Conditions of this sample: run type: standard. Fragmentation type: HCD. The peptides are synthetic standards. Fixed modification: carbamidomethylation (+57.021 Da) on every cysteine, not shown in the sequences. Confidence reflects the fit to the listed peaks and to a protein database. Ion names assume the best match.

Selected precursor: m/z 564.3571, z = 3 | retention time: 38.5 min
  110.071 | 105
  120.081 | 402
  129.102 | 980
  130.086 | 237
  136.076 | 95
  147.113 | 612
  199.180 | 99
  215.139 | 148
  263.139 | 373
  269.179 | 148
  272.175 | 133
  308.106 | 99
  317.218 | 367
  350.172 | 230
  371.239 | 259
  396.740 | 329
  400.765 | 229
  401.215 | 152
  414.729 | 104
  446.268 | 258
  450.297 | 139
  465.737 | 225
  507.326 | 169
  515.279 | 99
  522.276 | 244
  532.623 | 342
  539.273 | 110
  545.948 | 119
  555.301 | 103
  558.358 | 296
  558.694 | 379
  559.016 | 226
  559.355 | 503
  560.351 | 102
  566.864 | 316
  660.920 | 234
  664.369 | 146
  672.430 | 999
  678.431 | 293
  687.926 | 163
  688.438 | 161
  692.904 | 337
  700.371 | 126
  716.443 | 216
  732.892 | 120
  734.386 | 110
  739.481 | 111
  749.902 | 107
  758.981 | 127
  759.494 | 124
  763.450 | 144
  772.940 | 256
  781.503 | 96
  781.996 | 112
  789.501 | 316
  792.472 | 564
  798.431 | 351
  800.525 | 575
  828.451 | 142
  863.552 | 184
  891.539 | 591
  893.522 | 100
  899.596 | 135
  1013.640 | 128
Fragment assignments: 129.102 [y1-H2O] | 130.086 [y1-NH3] | 147.113 [y1] | 215.139 [b2] | 317.218 [y3] | 371.239 [b3] | 396.740 [b7^2] | 400.765 [y7^2] | 446.268 [y4] | 450.297 [y8^2] | 507.326 [y9^2] | 558.358 [precursor-H2O^3] | 558.694 [precursor-H2O^3 13C] | 559.355 [y5] | 566.864 [b10^2] | 660.920 [y12^2] | 672.430 [y6] | 678.431 [b6] | 687.926 [b12^2] | 716.443 [b13^2] | 789.501 [y14^2] | 792.472 [b7] | 800.525 [y7] | 863.552 [a8] | 891.539 [b8] | 899.596 [y8] | 1013.640 [y9]
First choice: ITRPPINVKIIEGLK
Reliability: 99%
Mods: none; Molecular formula: C78H139N21O20; Monoisotopic mass: 1690.0505 Da; Matched intensity: 61%; Bonds covered: 12 of 14